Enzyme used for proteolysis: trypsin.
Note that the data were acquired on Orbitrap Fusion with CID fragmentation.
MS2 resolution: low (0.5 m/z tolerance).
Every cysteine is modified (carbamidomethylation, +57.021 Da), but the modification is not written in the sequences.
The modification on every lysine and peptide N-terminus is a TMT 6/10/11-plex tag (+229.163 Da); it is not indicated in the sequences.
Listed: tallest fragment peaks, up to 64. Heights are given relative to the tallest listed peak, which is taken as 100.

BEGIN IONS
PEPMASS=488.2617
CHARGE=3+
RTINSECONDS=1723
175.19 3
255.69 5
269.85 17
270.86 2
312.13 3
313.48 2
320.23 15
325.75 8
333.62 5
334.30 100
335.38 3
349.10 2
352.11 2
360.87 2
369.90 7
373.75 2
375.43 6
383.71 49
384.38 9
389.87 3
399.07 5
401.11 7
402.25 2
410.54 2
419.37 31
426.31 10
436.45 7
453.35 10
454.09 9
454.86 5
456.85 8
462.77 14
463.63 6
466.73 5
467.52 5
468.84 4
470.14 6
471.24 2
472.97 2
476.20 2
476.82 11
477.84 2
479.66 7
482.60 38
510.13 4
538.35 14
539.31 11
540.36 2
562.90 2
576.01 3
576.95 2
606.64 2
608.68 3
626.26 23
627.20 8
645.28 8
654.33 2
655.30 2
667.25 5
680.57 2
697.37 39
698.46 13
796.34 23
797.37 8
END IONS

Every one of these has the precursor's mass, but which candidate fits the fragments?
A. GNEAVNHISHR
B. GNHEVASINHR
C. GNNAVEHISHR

B; GNHEVASINHR. b and y ions matched to peaks: 8 for A, 21 for B and 8 for C.

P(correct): 0.99
Ions assigned: 175.19 (y1+), 269.85 (b3++), 312.13 (y2+), 334.30 (b4++), 383.71 (b5++), 401.11 (b2+), 402.25 (b2+ isotope), 419.37 (b6++), 426.31 (y3+), 462.77 (b7++), 482.60 (precursor-H2O+++), 538.35 (b3+), 626.26 (y5+), 627.20 (y5+ isotope), 667.25 (b4+), 697.37 (y6+), 698.46 (y6+ isotope), 796.34 (y7+), 797.37 (y7+ isotope)